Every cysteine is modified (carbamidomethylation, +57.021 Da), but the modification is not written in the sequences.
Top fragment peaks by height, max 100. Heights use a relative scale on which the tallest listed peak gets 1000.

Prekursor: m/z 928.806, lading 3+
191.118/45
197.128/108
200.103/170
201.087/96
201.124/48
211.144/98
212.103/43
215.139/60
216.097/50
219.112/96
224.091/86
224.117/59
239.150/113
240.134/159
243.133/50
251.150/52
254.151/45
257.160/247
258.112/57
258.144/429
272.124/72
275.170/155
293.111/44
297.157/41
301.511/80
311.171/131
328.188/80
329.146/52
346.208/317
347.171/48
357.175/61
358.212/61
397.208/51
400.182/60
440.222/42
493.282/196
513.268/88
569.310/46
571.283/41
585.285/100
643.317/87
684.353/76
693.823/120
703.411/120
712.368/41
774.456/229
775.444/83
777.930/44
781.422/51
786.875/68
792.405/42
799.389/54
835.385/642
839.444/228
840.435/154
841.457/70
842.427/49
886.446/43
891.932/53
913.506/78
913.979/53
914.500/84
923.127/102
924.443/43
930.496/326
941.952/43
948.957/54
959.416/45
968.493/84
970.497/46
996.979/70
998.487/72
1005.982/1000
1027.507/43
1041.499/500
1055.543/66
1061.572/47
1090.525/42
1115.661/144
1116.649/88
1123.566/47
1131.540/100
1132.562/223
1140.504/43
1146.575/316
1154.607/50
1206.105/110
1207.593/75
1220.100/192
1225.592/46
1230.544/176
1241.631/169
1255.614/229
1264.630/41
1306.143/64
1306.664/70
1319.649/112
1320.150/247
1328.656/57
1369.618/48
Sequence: GAAEALMEADRDRPADLLDAPLFAQK
Estimated probability: 0.99
Next best: -
PTMs: none
Monoisotopic mass: 2783.3912 Da
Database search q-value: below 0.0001
Residues whose order the peaks leave open: G1-A2, M7-D10, R11-D12, P14-D16, L18-D19, P21-L22
Fragment assignments: y2 +QK = 275.170; y3 +A = 346.208; y4 +F = 493.282; y6 +PL = 703.411; y7 +A = 774.456; y10 +LLD = 1115.661; y14^2 = 777.930; y16^2 +RD = 913.506; y24^2 = 1328.656; b3 +GAA = 200.103; b4 +E = 329.146; b5 +A = 400.182; b6 +L = 513.268; b10 = 959.416; b12 +RD = 1230.544; b13^2 +R = 693.823; b16^2 +PAD = 835.385; b17^2 +L = 891.932; b19^2 +LD = 1005.982; b20^2 +A = 1041.499; b22^2 +PL = 1146.575; b23^2 +F = 1220.100; b24^2 +A = 1255.614; b25^2 +Q = 1319.649; y2-H2O = 257.160; y2-NH3 = 258.144; y24-NH3^2 = 1320.150; b13-NH3 = 1369.618; b19-H2O^2 = 996.979; prec-NH3^3 = 923.127; int FA-CO = 191.118; int AE = 201.087; int PL = 211.144; int FA = 219.112; int AAE = 272.124; int FAQ = 347.171; int PLF = 358.212; int PADL = 397.208; int DRPA = 440.222

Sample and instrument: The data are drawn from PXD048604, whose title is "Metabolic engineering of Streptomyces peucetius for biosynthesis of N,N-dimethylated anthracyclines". The sample material stems from Streptomyces peucetius subsp. caesius. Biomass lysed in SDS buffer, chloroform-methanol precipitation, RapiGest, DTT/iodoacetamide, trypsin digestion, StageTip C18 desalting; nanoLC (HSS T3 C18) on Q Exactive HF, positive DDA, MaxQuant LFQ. Protein cleavage by trypsin. How were the spectra acquired? On Q Exactive HF, using HCD.